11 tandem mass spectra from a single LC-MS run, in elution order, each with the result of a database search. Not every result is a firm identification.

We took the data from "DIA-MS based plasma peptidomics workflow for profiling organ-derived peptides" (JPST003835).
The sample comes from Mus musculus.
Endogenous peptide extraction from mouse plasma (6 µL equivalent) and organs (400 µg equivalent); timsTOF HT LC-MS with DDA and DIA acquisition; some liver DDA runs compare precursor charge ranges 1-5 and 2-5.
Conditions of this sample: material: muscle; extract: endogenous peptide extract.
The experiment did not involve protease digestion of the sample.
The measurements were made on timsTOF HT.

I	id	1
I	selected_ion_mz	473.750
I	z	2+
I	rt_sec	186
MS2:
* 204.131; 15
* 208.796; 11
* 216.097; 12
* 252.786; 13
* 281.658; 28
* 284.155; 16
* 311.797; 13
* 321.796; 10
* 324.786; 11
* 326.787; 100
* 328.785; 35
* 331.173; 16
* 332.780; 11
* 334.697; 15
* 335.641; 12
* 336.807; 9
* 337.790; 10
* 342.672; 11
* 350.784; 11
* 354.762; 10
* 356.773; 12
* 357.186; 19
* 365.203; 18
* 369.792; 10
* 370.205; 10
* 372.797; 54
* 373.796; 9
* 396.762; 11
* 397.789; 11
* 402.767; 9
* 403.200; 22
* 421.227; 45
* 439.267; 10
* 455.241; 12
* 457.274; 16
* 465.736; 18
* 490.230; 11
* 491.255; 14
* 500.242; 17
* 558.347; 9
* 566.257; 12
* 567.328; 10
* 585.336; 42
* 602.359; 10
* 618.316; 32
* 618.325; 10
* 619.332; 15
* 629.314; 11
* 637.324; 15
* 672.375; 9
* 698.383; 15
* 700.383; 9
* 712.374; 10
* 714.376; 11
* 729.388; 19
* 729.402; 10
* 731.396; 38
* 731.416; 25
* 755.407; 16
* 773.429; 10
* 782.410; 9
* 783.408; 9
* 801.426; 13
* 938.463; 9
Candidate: SQLKSQGAQ, probability 90%
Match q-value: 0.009; Residues whose order the peaks leave open: S1-Q2, A8-Q9
Peak annotations:
- y4, 403.20
- y5, 490.23
- y6, 618.33
- y7, 731.40
- b2, 216.10
- b4, 457.27
- b6, 672.38
- b7, 729.39
- b7++, 365.20
- y7-NH3, 714.38
- y8-H2O++, 421.23
- b4-H2O, 439.27
- b7-NH3, 712.37
- b8-H2O, 782.41
- b8-NH3, 783.41

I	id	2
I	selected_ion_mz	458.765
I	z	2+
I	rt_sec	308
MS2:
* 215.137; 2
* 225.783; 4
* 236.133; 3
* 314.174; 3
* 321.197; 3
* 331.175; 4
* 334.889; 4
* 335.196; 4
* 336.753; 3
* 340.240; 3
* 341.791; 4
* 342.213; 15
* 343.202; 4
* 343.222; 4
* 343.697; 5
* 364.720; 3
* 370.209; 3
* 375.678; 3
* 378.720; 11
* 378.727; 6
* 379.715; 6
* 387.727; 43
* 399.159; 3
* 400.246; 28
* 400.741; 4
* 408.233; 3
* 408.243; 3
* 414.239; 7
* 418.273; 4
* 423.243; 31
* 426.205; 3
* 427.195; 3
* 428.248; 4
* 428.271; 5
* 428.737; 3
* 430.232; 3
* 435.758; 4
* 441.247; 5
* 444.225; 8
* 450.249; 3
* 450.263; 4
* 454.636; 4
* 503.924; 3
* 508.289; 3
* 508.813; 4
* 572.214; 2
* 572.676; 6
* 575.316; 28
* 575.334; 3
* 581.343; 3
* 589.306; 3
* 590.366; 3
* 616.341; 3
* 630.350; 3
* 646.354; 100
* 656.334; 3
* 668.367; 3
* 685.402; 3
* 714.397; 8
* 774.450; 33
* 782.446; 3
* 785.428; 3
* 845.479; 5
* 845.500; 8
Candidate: AAKASREIA, probability 95%
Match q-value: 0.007; Residues whose order the peaks leave open: S5-E7
Peak annotations:
- y5, 575.32
- y6, 646.35
- y7, 774.45
- y7++, 387.73
- y8, 845.48
- y8++, 423.24
- b4, 342.21
- b7, 714.40
- b8++, 414.24
- y3-H2O, 314.17
- y4-NH3++, 236.13
- y7-H2O++, 378.72
- parent-NH3++, 450.25

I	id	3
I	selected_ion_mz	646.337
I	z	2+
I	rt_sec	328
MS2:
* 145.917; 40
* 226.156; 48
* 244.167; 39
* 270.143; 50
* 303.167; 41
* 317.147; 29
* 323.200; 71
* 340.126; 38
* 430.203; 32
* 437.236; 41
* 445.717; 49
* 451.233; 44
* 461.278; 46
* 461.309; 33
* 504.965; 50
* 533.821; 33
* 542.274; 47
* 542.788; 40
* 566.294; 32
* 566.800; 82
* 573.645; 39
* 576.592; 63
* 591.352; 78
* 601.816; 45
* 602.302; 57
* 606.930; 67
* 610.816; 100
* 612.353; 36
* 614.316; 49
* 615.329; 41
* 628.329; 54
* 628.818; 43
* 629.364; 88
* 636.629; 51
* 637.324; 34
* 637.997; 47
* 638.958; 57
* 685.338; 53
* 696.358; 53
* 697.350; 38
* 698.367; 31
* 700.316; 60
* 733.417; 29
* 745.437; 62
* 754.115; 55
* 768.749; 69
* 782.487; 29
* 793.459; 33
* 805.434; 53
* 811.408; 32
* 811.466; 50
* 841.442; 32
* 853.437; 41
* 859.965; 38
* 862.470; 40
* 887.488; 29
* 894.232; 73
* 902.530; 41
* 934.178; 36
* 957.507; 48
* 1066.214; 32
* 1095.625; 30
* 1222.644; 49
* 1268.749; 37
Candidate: AHLESYKKSSAA, probability 50%
Peak annotations:
- y6, 591.35
- y8, 841.44
- y11++, 610.82
- b4, 451.23
- b8, 957.51
- b10++, 566.29
- b11++, 601.82
- y4-H2O, 317.15
- y11-NH3++, 602.30
- b7-H2O, 811.41
- parent-H2O++, 637.32

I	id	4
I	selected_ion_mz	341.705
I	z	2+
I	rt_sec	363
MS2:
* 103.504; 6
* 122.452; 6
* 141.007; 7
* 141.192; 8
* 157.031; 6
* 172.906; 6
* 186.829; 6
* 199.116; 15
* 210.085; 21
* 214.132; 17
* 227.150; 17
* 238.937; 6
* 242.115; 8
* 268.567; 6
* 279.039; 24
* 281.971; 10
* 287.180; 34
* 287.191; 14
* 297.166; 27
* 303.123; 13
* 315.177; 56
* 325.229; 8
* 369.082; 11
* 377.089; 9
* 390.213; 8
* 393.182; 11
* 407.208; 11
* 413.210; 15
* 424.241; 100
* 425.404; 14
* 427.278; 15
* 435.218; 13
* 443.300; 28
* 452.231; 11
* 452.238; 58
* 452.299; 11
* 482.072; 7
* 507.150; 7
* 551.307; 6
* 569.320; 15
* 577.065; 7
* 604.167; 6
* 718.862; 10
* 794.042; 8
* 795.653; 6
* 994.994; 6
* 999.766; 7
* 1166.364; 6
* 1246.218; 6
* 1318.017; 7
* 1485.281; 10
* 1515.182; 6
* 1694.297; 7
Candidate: no reliable match

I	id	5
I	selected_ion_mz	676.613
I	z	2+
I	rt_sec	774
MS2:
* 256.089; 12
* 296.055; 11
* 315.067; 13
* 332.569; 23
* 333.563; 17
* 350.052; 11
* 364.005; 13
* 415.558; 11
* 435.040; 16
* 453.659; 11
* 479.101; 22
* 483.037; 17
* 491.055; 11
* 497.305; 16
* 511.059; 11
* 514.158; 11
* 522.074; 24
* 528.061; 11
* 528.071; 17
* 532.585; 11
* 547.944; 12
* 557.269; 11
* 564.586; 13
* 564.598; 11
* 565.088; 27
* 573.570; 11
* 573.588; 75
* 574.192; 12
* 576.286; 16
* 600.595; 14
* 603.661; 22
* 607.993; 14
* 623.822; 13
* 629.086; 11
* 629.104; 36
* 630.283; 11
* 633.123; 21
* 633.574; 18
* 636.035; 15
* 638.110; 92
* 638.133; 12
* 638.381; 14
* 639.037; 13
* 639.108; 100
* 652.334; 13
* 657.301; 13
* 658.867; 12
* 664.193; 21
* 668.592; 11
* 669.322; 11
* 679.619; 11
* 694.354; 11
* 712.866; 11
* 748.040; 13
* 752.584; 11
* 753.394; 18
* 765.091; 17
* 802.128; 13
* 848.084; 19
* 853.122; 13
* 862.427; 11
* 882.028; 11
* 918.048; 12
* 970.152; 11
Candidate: no peptide assigned

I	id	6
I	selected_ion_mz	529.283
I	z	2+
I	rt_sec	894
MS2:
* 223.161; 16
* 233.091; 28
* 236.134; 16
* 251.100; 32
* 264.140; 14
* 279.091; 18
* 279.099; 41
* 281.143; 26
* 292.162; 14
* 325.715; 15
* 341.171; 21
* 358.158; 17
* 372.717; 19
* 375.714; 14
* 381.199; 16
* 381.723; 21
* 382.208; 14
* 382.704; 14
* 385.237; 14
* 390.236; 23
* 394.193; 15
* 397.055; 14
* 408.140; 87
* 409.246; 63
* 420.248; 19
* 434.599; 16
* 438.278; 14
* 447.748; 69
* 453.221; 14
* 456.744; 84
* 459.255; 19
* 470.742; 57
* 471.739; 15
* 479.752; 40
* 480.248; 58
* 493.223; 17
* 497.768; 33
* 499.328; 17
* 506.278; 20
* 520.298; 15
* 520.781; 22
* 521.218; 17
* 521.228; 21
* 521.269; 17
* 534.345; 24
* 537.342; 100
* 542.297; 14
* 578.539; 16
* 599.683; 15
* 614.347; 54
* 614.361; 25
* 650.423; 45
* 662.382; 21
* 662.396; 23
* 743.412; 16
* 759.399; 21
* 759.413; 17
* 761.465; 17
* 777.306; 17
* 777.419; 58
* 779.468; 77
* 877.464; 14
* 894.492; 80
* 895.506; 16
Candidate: unassigned

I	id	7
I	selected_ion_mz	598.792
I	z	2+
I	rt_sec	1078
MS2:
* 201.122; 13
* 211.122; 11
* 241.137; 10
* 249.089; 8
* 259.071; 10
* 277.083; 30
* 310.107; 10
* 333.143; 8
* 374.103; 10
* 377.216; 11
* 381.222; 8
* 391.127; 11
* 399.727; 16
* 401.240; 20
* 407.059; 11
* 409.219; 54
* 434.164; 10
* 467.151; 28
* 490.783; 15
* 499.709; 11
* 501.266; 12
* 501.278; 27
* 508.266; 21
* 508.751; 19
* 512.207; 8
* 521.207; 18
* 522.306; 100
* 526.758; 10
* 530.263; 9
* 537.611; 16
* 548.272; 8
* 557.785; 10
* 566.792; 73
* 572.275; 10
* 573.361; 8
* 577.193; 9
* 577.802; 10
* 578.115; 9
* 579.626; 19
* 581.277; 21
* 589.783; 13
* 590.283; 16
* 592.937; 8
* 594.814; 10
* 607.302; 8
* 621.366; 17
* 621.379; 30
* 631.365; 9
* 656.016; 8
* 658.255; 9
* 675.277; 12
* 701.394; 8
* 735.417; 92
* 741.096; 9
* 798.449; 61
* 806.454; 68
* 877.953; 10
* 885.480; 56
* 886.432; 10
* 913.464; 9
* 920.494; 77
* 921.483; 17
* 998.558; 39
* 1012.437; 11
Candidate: unidentified

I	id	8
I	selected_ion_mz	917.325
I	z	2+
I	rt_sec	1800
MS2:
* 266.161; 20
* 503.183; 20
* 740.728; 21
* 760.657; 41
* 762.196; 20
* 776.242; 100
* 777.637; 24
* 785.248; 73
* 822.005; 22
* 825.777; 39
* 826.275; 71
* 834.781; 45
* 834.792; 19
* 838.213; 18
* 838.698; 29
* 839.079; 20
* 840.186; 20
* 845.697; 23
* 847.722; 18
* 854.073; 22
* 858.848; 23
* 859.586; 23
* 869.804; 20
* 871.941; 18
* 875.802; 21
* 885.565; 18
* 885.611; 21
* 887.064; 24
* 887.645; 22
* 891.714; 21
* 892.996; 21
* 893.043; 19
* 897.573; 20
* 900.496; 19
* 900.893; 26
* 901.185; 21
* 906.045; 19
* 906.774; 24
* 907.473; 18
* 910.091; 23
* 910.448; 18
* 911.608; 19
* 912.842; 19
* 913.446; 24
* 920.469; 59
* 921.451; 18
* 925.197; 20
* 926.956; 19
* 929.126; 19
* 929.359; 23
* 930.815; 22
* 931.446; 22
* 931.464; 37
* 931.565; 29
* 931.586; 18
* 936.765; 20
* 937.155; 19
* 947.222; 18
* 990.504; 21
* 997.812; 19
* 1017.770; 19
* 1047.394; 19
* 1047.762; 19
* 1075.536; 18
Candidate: no reliable match

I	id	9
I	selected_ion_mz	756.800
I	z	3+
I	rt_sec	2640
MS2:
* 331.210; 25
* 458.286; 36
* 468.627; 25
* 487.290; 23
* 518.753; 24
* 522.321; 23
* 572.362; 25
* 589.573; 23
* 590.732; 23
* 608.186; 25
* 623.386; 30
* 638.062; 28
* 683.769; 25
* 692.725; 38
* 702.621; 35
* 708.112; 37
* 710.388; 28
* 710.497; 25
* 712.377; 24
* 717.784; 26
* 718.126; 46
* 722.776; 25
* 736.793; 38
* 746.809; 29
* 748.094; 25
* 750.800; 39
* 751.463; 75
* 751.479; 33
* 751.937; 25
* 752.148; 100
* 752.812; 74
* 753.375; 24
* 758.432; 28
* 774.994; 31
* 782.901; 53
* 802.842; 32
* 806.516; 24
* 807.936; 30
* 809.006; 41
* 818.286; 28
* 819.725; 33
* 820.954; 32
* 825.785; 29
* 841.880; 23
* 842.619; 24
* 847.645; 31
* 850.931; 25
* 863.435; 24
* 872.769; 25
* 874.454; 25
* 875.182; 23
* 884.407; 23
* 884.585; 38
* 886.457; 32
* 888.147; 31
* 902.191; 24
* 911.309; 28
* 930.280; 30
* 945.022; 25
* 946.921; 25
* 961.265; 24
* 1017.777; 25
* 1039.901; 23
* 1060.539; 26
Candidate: none found

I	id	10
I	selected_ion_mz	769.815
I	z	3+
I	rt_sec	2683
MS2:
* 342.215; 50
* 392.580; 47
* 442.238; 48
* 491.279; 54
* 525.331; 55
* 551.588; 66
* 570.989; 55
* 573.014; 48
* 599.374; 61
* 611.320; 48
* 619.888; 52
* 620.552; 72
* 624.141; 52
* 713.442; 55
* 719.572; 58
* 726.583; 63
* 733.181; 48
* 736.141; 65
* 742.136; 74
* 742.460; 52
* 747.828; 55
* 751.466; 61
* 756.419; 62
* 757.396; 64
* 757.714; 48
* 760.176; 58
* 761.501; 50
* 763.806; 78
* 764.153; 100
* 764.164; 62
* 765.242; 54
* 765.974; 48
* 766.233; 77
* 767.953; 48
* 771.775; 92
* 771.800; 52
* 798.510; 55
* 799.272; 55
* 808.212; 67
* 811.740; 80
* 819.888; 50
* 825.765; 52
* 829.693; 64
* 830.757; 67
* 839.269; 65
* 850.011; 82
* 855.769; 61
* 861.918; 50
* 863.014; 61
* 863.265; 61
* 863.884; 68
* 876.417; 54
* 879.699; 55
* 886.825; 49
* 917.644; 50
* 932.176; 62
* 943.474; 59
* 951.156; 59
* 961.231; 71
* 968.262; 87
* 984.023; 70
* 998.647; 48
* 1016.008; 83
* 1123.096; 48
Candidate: no confident match

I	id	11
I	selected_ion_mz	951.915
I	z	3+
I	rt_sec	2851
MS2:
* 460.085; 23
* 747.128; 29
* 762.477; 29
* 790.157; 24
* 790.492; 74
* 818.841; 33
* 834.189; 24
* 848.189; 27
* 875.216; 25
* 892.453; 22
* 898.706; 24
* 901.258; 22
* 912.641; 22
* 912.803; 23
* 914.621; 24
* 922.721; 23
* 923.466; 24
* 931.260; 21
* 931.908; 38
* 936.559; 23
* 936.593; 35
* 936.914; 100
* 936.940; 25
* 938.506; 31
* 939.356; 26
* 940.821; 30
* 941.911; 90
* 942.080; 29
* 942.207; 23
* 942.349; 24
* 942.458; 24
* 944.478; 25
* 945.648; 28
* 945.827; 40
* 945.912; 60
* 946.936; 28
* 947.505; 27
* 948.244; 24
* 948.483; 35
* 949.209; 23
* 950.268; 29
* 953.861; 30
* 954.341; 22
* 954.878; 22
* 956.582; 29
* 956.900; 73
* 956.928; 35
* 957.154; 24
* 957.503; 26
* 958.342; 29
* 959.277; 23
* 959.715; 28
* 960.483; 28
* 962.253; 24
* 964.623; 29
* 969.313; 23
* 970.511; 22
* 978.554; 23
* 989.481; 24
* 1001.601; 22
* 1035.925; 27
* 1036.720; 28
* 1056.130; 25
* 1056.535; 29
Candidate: no reliable match